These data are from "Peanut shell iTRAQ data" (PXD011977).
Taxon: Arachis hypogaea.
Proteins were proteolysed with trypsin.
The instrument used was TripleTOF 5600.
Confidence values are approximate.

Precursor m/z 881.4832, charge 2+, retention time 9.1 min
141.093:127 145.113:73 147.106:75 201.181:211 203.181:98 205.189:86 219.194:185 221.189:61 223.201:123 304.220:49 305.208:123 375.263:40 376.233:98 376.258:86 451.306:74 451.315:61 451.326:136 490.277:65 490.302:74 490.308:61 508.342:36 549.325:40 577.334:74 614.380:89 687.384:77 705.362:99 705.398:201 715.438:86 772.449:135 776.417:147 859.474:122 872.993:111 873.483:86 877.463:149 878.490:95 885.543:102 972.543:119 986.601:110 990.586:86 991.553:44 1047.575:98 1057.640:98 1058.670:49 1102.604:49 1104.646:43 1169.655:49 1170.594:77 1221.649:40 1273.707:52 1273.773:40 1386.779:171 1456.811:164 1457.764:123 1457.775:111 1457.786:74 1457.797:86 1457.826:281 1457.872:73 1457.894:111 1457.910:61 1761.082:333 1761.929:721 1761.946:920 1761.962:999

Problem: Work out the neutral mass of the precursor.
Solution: Mass (neutral) 1760.952 Da, computed as (m/z − 1.00728) × 2.

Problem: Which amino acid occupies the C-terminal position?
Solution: K (lysine).

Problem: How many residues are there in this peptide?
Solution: 11 residues in total.

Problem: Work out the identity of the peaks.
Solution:
451.315	y1
614.380	y2
715.438	y3
772.449	y4
885.543	y5
986.601	y6
1057.640	y7
1386.779	y10
376.258	b1
490.302	b2
577.334	b3
705.398	b4
776.417	b5
877.463	b6
1047.575	b8
687.384	b4-H2O
859.474	b6-H2O
972.543	b7-H2O
549.325	a3
872.993	precursor-NH3++

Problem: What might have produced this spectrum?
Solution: {"[iTRAQ8plex]-ANSQATLGTYK[iTRAQ8plex]": "almost certain"}

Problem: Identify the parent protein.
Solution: Fructose-bisphosphate aldolase (Ahy_B06g083092, A0A444YP93), residues 328 to 338 (other genes whose proteins hold it: 1).